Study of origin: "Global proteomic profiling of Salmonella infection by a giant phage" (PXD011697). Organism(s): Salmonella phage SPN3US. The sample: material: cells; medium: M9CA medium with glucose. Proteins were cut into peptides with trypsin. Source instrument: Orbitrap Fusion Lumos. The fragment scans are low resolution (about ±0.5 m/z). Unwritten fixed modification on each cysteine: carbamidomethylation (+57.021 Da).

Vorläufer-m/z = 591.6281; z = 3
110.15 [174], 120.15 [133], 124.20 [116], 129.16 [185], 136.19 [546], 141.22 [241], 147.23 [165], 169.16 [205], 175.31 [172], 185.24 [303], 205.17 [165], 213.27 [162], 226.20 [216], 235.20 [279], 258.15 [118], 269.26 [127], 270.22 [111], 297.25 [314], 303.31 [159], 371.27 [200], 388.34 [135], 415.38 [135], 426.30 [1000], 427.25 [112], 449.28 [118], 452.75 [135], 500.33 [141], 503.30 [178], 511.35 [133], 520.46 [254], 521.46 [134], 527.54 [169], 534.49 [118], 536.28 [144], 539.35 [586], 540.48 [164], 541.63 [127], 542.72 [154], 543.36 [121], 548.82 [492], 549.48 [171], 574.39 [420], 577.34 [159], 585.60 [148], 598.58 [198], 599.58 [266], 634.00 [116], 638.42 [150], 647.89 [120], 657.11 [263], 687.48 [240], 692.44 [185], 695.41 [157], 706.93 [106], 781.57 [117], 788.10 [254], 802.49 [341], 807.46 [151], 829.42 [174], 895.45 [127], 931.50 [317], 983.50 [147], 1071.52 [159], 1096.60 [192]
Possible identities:
1. (+26)-AAGAELVGM(ox)EDLADQIK [fairly confident, 90%]
PTMs: an acetaldehyde adduct on the N-terminus and oxidation on M9
Precursor error: -2.1 ppm
Bonds covered: 14 of 16
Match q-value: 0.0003
Peak labels: 147.23: y1, 388.34: y3, 503.30: y4, 574.39: y5, 687.48: y6, 802.49: y7, 931.50: y8, 169.16: b2, 226.20: b3, 297.25: b4, 426.30: b5, 539.35: b6, 638.42: b7, 695.41: b8, 129.16: y1-H2O, 371.27: y3-NH3, 141.22: a2, 269.26: a4, 511.35: a6, 427.25: b5 M+1, 540.48: b6 M+1